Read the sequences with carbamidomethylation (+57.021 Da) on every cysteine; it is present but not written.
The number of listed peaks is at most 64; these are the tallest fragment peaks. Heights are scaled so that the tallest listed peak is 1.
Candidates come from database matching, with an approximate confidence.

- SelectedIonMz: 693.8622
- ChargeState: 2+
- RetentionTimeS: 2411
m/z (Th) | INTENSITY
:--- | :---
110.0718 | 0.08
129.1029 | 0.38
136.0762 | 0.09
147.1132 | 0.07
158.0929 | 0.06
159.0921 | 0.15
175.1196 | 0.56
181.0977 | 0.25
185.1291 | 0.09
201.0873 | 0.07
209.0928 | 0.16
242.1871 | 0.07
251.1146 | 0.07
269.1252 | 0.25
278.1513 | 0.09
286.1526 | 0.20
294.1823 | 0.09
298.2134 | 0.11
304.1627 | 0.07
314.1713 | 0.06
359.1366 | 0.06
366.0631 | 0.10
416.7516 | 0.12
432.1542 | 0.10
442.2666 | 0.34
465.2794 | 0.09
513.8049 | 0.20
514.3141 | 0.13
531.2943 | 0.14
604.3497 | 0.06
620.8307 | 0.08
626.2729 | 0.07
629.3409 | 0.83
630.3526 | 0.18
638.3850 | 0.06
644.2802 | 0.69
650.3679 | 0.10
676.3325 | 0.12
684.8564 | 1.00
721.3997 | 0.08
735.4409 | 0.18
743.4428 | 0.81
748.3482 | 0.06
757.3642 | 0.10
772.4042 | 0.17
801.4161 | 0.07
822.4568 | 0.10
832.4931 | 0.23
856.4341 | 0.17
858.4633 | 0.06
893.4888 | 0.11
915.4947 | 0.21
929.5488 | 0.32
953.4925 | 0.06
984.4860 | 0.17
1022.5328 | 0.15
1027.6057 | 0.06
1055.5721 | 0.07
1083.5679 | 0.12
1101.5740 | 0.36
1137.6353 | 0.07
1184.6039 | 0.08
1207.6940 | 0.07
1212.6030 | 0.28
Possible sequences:
- ERWGDLVQVER, almost certain, 99%
PTMs: none
Molecular formula: C60H95N19O19
Theoretical neutral mass: 1385.7052 Da
Precursor error: +3.4 ppm
Matched intensity: 58%
Protein's organism: Homo sapiens
Order not shown by the fragments: none
Explained peaks: {"158.0929": "y1-NH3", "159.0921": "Imm-W", "175.1196": "y1", "269.1252": "b2-NH3", "286.1526": "b2", "304.1627": "y2", "359.1366": "int WGD", "531.2943": "y4", "620.8307": "y10-NH3(2+)", "626.2729": "b5-H2O", "629.3409": "y10(2+)", "630.3526": "y5", "644.2802": "b5", "684.8564": "parent-H2O(2+)", "743.4428": "y6", "757.3642": "b6", "856.4341": "b7", "858.4633": "y7", "915.4947": "y8", "984.4860": "b8", "1055.5721": "a9", "1083.5679": "b9", "1101.5740": "y9", "1184.6039": "a10", "1212.6030": "b10"}

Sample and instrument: The sample under study is from Homo sapiens. Peptides were generated by digestion with trypsin. Fragmentation was done with HCD.